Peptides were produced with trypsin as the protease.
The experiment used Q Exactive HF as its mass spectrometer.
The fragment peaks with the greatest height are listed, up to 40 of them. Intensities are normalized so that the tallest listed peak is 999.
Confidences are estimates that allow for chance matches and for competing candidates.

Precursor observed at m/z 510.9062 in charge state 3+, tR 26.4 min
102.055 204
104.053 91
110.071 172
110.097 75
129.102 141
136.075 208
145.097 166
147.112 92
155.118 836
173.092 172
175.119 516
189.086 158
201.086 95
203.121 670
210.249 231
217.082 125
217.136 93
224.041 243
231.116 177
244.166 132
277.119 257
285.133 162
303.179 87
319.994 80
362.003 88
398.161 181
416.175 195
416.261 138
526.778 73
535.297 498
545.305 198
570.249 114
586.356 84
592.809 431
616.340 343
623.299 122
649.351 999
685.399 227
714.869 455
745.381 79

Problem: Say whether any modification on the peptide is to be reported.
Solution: No modification to report.

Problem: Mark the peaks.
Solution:
175.119,y1 +R
303.179,y2 +Q
416.261,y3 +I
545.305,y4 +E
616.340,y5 +A
745.381,y6 +E
285.133,b2 +HF
416.175,b3 +M
570.249,b5 +PG
398.161,b3-H2O
102.055,immonium E
104.053,immonium M
110.071,immonium H

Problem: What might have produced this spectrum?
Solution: HFMPGESEAEIQR (prob. 99%)

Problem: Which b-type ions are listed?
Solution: b2, b3 and b5.